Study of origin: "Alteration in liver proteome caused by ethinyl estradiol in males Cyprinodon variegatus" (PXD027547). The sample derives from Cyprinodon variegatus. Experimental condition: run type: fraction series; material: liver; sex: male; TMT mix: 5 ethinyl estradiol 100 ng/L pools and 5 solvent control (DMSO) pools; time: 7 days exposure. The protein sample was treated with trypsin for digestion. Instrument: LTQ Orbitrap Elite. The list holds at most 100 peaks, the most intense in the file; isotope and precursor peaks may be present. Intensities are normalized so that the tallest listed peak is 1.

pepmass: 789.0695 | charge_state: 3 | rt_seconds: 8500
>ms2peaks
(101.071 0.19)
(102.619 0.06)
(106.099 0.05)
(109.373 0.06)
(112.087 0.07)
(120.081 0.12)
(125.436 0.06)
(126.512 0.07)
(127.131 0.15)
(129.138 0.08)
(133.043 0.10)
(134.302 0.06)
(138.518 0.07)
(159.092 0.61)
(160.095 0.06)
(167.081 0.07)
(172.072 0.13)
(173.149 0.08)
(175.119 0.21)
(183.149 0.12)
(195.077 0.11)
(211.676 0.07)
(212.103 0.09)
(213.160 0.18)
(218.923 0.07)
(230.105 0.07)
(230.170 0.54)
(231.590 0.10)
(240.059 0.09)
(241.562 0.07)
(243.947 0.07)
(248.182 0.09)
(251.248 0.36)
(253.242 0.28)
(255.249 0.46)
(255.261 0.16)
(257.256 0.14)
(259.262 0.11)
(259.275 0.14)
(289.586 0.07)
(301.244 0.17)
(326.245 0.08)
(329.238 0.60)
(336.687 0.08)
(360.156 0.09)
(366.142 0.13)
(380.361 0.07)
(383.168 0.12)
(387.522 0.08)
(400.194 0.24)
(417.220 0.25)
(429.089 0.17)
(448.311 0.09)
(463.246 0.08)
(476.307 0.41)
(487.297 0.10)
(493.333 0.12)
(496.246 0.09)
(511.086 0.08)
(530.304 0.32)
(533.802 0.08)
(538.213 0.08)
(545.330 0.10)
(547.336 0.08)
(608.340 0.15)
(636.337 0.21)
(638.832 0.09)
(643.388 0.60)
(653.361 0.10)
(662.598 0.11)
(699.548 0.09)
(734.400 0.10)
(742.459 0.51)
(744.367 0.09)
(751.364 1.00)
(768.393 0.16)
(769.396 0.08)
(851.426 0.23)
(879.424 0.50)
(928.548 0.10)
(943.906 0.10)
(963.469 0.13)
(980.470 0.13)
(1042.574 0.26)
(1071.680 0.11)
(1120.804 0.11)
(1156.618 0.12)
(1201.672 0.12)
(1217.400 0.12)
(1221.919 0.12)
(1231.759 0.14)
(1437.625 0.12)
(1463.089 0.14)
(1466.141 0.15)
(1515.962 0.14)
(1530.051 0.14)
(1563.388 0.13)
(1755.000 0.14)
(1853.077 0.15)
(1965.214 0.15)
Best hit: [+229.1629]-VFC[+57.0215]DQTTQNGGWVLIQNR (prob. 99%)
Modified residues: a TMT 6/10/11-plex tag on the N-terminus and carbamidomethylation on C3; Elemental formula: C100[13C]4H162N29[15N]O31S; Mass error: +0.8 ppm; Matched intensity: 51%; Bonds covered: 13 of 17; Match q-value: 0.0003; Neutral mass: 2364.187 Da
Peak labels: 101.071: Q immonium | 112.087: R-NH3 immonium | 120.081: F immonium | 127.131: tag reporter | 129.138: tag reporter | 133.043: C(cam) immonium | 159.092: W immonium | 160.095: W immonium iso1 | 172.072: NG internal | 175.119: y1 | 213.160: VL internal | 230.170: intact tag | 301.244: a1 | 326.245: VLI internal | 329.238: b1 | 400.194: y3-NH3 | 417.220: y3 | 448.311: a2 | 476.307: b2 | 530.304: y4 | 608.340: a3 | 636.337: b3 | 643.388: y5 | 742.459: y6 | 751.364: b4 | 851.426: a5 | 879.424: b5 | 980.470: b6 | 1042.574: y9 | 1156.618: y10